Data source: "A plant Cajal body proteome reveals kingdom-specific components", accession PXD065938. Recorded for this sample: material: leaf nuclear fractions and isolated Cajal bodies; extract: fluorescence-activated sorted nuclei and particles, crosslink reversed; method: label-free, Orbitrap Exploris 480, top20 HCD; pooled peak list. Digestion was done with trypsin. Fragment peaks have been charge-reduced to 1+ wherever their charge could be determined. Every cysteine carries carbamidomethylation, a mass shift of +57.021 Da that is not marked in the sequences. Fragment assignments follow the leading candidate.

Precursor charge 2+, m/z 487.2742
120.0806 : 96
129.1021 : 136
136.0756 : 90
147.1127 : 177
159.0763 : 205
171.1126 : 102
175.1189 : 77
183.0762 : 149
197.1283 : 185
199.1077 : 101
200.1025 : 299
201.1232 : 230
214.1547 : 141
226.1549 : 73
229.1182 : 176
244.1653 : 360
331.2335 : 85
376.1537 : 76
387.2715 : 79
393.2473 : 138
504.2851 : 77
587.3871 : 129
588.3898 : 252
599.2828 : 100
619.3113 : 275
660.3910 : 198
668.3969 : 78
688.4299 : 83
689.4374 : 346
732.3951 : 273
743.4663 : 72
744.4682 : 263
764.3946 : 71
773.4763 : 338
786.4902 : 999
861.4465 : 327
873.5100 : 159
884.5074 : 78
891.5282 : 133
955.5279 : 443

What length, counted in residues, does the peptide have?
Number of residues: 8.

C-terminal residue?
K (lysine).

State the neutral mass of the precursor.
From (m/z − 1.00728) × 2 we get 972.534 Da.

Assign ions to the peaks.
* 147.1127 = y(1)+ +K
* 244.1653 = y(2)+ +P
* 504.2851 = y(4)+ +M[Oxidation]I
* 619.3113 = y(5)+ +D
* 732.3951 = y(6)+ +I
* 129.1021 = y(1)-H2O+
* 226.1549 = y(2)-H2O+
* 668.3969 = y(6)-CH4SO+
* 599.2828 = b(5)-H2O+
* 214.1547 = a(2)+

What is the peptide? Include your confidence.
QLIDM[Oxidation]IPK (confidence 0.99)